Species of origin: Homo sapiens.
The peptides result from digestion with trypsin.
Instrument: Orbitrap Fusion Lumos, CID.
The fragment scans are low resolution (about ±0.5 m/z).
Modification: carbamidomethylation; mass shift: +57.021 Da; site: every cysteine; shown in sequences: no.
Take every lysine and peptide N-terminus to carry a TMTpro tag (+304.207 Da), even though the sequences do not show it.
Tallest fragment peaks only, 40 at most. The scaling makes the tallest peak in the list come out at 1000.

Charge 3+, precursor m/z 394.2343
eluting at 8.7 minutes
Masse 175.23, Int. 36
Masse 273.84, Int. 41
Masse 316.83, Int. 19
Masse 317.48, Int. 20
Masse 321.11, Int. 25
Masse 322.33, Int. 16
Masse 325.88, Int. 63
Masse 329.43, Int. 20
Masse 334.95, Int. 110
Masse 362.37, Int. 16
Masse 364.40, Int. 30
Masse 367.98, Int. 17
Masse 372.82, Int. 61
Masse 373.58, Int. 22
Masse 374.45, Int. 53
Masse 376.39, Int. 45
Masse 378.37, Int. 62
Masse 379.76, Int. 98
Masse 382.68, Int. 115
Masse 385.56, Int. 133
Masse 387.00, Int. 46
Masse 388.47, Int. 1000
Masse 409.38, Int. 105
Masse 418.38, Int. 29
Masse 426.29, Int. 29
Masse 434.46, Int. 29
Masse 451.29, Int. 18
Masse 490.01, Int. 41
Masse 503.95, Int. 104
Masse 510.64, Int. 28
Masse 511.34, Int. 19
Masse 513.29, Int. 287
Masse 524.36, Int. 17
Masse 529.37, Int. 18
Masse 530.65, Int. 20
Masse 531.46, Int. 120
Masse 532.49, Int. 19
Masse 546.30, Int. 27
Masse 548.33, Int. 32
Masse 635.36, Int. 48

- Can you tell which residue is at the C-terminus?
  Arginine, R.

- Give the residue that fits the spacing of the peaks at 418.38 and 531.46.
  Taking the difference yields 113.08, in agreement with leucine or isoleucine (L/I), residue mass 113.08.

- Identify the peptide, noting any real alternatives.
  {"LIHSNHR": "98%"}

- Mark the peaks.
  175.23  y1 +R
426.29  y3 +NH
513.29  y4 +S
382.68  y6²⁺ +IH
418.38  b1 +L
531.46  b2 +I
334.95  b3²⁺ +H
378.37  b4²⁺ +S
503.95  b6²⁺ +NH
388.47  prec-H2O³⁺
532.49  b2 iso1

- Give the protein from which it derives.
  Mitochondrial import inner membrane translocase subunit Tim10 B (TIMM10B, Q9Y5J6), residues 56 to 62.